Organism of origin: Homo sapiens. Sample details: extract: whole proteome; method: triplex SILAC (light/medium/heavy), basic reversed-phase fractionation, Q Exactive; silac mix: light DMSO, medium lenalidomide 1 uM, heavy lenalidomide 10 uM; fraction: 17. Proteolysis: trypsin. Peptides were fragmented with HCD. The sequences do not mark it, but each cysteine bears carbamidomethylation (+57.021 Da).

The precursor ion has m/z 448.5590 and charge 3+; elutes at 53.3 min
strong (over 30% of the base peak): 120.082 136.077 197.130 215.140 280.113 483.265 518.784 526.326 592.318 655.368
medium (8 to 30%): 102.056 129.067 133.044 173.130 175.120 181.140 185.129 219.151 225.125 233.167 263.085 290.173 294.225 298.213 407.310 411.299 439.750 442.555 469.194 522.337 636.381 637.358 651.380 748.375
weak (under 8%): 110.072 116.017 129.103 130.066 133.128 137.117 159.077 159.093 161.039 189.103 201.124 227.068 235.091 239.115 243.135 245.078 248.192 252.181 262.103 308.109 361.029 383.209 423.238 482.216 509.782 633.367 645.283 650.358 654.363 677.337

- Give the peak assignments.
  175.120 -> y1 +R | 423.238 -> y3 +FT | 290.173 -> y4++ +R | 383.209 -> y6++ +AD | 439.750 -> y7++ +L | 483.265 -> y8++ +S | 518.784 -> y9++ +A | 592.318 -> y10++ +F | 308.109 -> b2 +CF | 677.337 -> y5-NH3 | 748.375 -> y6-NH3 | 509.782 -> y9-H2O++ | 133.044 -> a1 | 280.113 -> a2 | 442.555 -> precursor-H2O+++ | 120.082 -> Imm-F

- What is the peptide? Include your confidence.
  * CFASLADRFTR (0.99)

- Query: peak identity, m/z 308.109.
  m/z 308.109 corresponds to b2, i.e. the first 2 residues (CF), charge 1+.

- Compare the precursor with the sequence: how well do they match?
  Computed m/z 448.5557, giving +7.4 ppm error.